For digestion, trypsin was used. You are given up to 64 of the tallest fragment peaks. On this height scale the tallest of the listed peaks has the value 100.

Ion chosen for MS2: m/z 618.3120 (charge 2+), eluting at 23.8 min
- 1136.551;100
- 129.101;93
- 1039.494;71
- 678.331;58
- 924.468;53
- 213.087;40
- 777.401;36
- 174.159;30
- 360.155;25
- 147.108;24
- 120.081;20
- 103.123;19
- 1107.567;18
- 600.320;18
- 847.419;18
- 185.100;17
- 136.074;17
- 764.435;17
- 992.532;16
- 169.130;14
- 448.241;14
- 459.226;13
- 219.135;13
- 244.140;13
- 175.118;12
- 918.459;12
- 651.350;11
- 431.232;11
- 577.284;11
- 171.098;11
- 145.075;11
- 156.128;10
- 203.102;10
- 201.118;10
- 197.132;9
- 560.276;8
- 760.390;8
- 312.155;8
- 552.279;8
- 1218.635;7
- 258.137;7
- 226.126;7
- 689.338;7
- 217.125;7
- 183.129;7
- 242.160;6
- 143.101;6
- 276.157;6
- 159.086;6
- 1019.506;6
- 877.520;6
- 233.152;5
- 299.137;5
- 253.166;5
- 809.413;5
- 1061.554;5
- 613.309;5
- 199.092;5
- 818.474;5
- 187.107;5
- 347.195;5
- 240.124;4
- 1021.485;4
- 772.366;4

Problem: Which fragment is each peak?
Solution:
1136.55 → y10
1039.49 → y9
678.33 → y6
924.47 → y8
777.40 → y7
360.16 → PDF internal
120.08 → imm F
448.24 → y4
459.23 → b4
431.23 → a4
577.28 → y5
197.13 → b2
560.28 → PDFVT internal
312.16 → b3
276.16 → y2
347.20 → y3
1021.49 → y9-18

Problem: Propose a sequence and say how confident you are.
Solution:
- VPDFVTETAEK | 0.99

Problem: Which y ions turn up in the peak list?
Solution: y2, y3, y4, y5, y6, y7, y8, y9 and y10.

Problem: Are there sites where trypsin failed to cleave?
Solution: None present.